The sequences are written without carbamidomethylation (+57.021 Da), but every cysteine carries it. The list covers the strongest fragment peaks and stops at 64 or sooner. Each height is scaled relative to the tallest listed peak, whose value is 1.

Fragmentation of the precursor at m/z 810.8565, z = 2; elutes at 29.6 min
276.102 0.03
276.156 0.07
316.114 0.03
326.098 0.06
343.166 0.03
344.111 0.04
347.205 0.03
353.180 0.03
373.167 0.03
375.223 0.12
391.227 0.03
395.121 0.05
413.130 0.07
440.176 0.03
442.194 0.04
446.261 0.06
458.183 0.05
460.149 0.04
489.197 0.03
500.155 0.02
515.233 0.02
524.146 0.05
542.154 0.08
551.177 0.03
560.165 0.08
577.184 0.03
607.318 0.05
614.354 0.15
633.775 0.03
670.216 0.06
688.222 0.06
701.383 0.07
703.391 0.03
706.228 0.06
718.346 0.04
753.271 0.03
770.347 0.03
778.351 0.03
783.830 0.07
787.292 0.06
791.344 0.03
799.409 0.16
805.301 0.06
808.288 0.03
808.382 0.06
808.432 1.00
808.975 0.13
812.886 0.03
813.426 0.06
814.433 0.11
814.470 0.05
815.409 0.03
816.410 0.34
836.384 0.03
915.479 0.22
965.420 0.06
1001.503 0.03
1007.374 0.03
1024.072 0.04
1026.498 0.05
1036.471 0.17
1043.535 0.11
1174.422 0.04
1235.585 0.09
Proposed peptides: {"(ac)-EGDSM(ox)QVDSPAAVEK": 0.70}
Neutral mass: 1619.698 Da
Peak assignments:
276.102 0.03 [?]
276.156 0.07 [y2]
316.114 0.03 [a3]
326.098 0.06 [b3-H2O]
343.166 0.03 [?]
344.111 0.04 [b3]
347.205 0.03 [?]
353.180 0.03 [?]
373.167 0.03 [?]
375.223 0.12 [y3]
391.227 0.03 [?]
395.121 0.05 [?]
413.130 0.07 [b4-H2O]
440.176 0.03 [?]
442.194 0.04 [?]
446.261 0.06 [y4]
458.183 0.05 [?]
460.149 0.04 [?]
489.197 0.03 [?]
500.155 0.02 [?]
515.233 0.02 [?]
524.146 0.05 [?]
542.154 0.08 [?]
551.177 0.03 [?]
560.165 0.08 [b5-H2O]
577.184 0.03 [?]
607.318 0.05 [?]
614.354 0.15 [y6]
633.775 0.03 [?]
670.216 0.06 [?]
688.222 0.06 [b6-H2O]
701.383 0.07 [y7]
703.391 0.03 [?]
706.228 0.06 [b6]
718.346 0.04 [?]
753.271 0.03 [?]
770.347 0.03 [?]
778.351 0.03 [?]
783.830 0.07 [?]
787.292 0.06 [b7-H2O]
791.344 0.03 [?]
799.409 0.16 [?]
805.301 0.06 [b7]
808.288 0.03 [?]
808.382 0.06 [?]
808.432 1.00 [?]
808.975 0.13 [?]
812.886 0.03 [?]
813.426 0.06 [?]
814.433 0.11 [?]
814.470 0.05 [?]
815.409 0.03 [?]
816.410 0.34 [y8]
836.384 0.03 [?]
915.479 0.22 [y9]
965.420 0.06 [?]
1001.503 0.03 [?]
1007.374 0.03 [b9]
1024.072 0.04 [?]
1026.498 0.05 [y10-NH3]
1036.471 0.17 [?]
1043.535 0.11 [y10]
1174.422 0.04 [?]
1235.585 0.09 [?]

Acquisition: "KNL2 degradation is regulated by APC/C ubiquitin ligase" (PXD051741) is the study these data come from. In terms of species, the sample is from Arabidopsis thaliana. Proteins were proteolysed with trypsin. Recorded on maXis.